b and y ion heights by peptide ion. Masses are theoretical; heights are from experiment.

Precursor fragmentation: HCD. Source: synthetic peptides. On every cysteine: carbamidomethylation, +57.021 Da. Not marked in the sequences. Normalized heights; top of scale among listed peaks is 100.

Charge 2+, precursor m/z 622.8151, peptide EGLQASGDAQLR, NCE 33
817.416;100% <y8>,746.379;95% <y7>,659.347;36% <y6>,487.299;35% <y4>,
945.475;32% <y9>,187.071;20% <b2>,175.119;17% <y1>,602.326;8% <y5>,
300.155;7% <b3>,288.203;7% <y2>,558.294;6% <y11 2+>,416.262;5% <y3>,
428.214;4% <b4>,499.251;2% <b5>,643.305;2% <b7>,373.693;2% <y7 2+>,
473.241;1% <y9 2+>,1070.511;1% <b11>

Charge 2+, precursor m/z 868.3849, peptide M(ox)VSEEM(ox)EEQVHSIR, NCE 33
512.294;100% <y4>,375.235;95% <y3>,175.119;86% <y1>,247.111;73% <b2>,
997.506;46% <y8>,611.362;45% <y5>,1489.659;43% <y12>,334.143;39% <b3>,
739.421;38% <y6>,1144.542;35% <y9>,572.774;23% <y9 2+>,288.203;19% <y2>,
1402.627;18% <y11>

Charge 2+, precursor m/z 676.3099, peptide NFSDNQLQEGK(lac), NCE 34
1090.501;100% <y9>,405.198;39% <y3>,1003.469;34% <y8>,262.119;32% <b2>,
533.257;32% <y4>,888.442;19% <y7>,646.341;12% <y5>,276.155;8% <y2>

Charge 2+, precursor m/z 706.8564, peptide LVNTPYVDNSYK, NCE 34
985.463;100% <y8>,213.160;33% <b2>,1200.553;25% <y10>,428.250;24% <b4>,
725.346;23% <y6>,327.203;22% <b3>,511.251;20% <y4>,888.410;20% <y7>,
626.278;20% <y5>,493.235;19% <y8 2+>,147.113;19% <y1>,1086.510;15% <y9>,
397.208;5% <y3>,310.176;4% <y2>,543.759;1% <y9 2+>

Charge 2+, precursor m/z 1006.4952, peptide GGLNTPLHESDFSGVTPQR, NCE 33
1006.495;100% <y9>,1222.570;61% <y11>,1569.766;60% <y14>,1093.527;57% <y10>,
1359.629;50% <y12>,891.468;46% <y8>,785.386;33% <y14 2+>,680.318;32% <y12 2+>,
400.230;30% <y3>,501.278;20% <y4>,228.134;15% <b3>,175.119;14% <y1>,
1472.713;14% <y13>,744.400;12% <y7>,443.225;11% <b5>,790.421;10% <b8>,
835.910;10% <y15 2+>,657.368;10% <y6>,919.463;8% <b9>,342.177;7% <b4>,
1121.522;6% <b11>,1670.813;5% <y15>,892.932;4% <y16 2+>,1511.713;4% <b15>,
1612.760;4% <b16>,736.860;3% <y13 2+>,653.362;2% <b7>,1355.623;2% <b13>,
600.346;2% <y5>,540.278;1% <b6>,1268.591;1% <b12>,949.474;1% <y17 2+>,
303.178;1% <y2>

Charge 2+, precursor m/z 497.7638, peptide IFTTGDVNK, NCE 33
734.368;100% <y7>,734.372;100% <b7>,261.156;44% <y2>,261.160;44% <b2>,
881.436;33% <y8>,633.320;30% <y6>,532.273;20% <y5>,360.224;17% <y3>,
147.113;8% <y1>,475.251;4% <y4>,362.207;3% <b3>,463.255;1% <b4>,
317.164;1% <y6 2+>,367.688;1% <y7 2+>

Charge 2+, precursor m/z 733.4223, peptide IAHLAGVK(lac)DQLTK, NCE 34
322.187;100% <b3>,1031.573;88% <y9>,147.113;57% <y1>,960.536;41% <y8>,
1144.657;38% <y10>,641.362;29% <y11 2+>,248.160;17% <y2>,435.271;15% <b4>,
604.330;13% <y5>,506.309;13% <b5>,489.303;13% <y4>,804.446;12% <y6>,
662.398;9% <b7>,903.515;8% <y7>,862.515;6% <b8>,676.880;6% <y12 2+>,
977.541;5% <b9>,361.245;4% <y3>,185.128;3% <b2>

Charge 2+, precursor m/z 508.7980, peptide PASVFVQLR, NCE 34
848.499;100% <y7>,919.536;68% <y8>,662.398;58% <y5>,169.097;36% <b2>,
761.467;23% <y6>,256.129;22% <b3>,515.330;18% <y4>,175.119;13% <y1>,
416.262;8% <y3>,288.203;4% <y2>,355.198;4% <b4>,502.266;2% <b5>,
729.393;2% <b7>,331.703;1% <y5 2+>